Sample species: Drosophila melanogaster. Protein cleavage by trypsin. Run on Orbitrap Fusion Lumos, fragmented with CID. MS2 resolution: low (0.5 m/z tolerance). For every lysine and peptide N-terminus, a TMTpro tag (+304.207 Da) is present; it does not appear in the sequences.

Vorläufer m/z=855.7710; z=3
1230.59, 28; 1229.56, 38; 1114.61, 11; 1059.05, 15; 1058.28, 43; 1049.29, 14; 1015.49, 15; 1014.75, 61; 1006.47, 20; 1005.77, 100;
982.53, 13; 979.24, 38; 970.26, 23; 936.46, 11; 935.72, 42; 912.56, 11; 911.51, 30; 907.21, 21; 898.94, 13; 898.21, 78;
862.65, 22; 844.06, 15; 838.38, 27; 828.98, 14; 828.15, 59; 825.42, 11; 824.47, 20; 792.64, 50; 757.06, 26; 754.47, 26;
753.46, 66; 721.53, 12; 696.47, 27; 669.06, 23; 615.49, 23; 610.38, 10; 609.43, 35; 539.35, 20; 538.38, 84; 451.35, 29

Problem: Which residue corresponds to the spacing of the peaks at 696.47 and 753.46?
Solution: The peaks are 56.99 apart, matching glycine (G) with residue mass 57.02.

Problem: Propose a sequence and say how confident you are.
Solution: LHEEDSVDPDAAASAGSASK
Match probability: 99%
Alternative assignments: nothing close

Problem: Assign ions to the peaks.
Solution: 451.35 [y1]; 538.38 [y2]; 539.35 [y2 isotope]; 609.43 [y3]; 610.38 [y3 isotope]; 615.49 [b8^2]; 669.06 [y12^2]; 696.47 [y4]; 721.53 [b10^2]; 753.46 [y5]; 754.47 [y5 isotope]; 757.06 [b11^2]; 792.64 [b12^2]; 824.47 [y6]; 825.42 [y6 isotope]; 828.15 [b13^2]; 862.65 [b14-18^2]; 907.21 [b15^2]; 911.51 [y7]; 912.56 [y7 isotope]; 935.72 [b16^2]; 979.24 [b17^2]; 982.53 [y8]; 1006.47 [y18^2]; 1014.75 [b18^2]; 1015.49 [b6]; 1058.28 [b19^2]; 1114.61 [b7]; 1229.56 [b8]; 1230.59 [b8 isotope]

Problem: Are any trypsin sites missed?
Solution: Missed sites: 0.

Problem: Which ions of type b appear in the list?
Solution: b6, b7, b8, b10, b11, b12, b13, b15, b16, b17, b18 and b19.